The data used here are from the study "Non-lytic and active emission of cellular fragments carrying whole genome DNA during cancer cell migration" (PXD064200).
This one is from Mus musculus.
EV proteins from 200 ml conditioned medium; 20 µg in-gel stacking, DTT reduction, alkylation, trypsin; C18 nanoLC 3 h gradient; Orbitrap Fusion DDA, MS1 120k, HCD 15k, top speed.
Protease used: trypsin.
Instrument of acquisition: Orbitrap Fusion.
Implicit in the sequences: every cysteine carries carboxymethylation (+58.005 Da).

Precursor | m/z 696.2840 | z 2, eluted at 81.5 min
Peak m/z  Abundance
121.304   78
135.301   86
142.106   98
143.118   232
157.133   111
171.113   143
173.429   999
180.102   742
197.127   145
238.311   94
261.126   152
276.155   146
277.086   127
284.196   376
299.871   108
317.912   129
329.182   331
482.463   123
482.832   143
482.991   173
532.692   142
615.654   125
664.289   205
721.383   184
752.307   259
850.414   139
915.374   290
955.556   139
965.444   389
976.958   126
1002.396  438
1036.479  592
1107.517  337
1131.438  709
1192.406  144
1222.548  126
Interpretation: LM(ox)ESYCETWR (confidence 0.90)
PTMs: oxidation on M2
Theoretical neutral mass: 1390.5533 Da
Precursor mass error: +0.1 ppm
Bonds covered: 3 of 9
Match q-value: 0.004
Protein match: Collagen alpha-1(XVIII) chain (Col18a1, P39061)
Taxon: Mus musculus
Fragment ions:
b2-CH4SO	197.13
b2	261.13
y5	752.31
y7	1002.40
y8	1131.44